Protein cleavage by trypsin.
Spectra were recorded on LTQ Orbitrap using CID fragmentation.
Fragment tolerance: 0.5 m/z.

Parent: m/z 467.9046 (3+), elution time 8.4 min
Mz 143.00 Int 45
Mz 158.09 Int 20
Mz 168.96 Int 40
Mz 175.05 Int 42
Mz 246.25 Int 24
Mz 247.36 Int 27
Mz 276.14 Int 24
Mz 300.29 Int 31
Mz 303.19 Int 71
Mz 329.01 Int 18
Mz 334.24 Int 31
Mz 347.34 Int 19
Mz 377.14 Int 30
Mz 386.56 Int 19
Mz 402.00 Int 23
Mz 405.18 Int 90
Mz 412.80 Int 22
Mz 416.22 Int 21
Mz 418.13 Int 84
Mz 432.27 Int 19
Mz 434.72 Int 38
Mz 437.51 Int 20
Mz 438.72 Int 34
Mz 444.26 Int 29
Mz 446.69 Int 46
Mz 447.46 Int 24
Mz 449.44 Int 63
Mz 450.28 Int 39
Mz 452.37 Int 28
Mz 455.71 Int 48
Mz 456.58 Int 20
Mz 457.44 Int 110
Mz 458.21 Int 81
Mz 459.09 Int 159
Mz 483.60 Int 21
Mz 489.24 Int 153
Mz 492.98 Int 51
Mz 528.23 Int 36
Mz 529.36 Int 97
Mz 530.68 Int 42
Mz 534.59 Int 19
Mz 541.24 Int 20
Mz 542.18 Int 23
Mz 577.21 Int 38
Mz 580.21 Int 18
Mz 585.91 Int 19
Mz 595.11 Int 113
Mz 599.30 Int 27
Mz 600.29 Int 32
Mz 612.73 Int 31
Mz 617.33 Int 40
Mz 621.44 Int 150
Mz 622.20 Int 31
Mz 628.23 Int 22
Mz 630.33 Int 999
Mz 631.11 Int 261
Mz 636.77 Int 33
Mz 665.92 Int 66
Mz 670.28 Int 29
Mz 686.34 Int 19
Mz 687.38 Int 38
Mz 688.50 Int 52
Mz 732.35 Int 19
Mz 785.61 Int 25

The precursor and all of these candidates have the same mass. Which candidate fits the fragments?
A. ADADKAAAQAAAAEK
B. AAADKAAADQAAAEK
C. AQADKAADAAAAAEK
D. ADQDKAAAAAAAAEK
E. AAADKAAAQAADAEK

B; AAADKAAADQAAAEK. Count of matched b and y ions: 10 for A, 21 for B, 13 for C, 11 for D and 16 for E.

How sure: 0.99
What each peak is:
143.00,b2
276.14,y2
418.13,y4
457.44,b10²⁺
489.24,y5
595.11,y12²⁺
617.33,y6
621.44,y13-H2O²⁺
630.33,y13²⁺
665.92,y14²⁺
670.28,b8
732.35,y7